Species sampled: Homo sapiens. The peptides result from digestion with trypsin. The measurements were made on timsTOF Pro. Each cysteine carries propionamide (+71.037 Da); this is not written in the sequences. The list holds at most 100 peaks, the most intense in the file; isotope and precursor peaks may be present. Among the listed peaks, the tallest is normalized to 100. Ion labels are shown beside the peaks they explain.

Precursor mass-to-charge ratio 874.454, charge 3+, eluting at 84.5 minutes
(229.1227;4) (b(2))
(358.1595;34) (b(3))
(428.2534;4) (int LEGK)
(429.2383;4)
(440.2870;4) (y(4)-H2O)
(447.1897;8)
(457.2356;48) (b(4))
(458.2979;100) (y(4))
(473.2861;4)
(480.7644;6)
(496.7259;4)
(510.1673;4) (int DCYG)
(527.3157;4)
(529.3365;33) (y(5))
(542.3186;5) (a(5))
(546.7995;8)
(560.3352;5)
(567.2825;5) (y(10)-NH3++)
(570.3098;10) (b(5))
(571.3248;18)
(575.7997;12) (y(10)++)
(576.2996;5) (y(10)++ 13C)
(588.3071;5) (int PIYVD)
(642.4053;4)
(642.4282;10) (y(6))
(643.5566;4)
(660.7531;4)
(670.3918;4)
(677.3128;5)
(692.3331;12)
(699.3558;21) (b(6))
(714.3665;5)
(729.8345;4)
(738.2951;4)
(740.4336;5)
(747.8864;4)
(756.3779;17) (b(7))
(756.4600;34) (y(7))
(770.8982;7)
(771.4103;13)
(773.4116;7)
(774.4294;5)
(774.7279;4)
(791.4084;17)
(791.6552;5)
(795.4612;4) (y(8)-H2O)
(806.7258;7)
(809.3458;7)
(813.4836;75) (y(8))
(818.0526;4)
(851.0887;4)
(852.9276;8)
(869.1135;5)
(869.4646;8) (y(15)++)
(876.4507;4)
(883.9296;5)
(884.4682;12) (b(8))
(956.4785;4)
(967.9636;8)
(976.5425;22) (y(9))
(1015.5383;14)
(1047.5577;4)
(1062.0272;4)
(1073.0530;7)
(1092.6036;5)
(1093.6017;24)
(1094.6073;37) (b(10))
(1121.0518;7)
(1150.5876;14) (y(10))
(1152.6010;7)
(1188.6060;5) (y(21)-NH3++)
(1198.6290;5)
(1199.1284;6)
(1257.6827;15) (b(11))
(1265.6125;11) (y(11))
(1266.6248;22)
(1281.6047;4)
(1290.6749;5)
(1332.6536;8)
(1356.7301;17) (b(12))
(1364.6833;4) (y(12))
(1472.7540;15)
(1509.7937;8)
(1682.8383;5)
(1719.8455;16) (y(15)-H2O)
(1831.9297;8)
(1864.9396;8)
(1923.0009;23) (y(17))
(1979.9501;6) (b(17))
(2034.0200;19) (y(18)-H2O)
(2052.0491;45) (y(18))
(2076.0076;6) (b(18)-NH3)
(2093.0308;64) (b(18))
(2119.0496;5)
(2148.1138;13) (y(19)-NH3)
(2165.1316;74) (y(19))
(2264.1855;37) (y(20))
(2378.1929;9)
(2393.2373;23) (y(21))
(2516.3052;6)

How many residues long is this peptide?
It contains 23 residues.

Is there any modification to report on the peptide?
Negative.

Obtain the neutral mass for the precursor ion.
Subtract 1.00728 from the m/z and multiply the result by 3: 2620.340 Da.

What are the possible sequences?
  DIEVLEGKPIYVDCYGNLAPLTK, high, 99%

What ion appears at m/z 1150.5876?
That peak, m/z 1150.5876, is y(10): the last 10 residues (CYGNLAPLTK), charge 1+.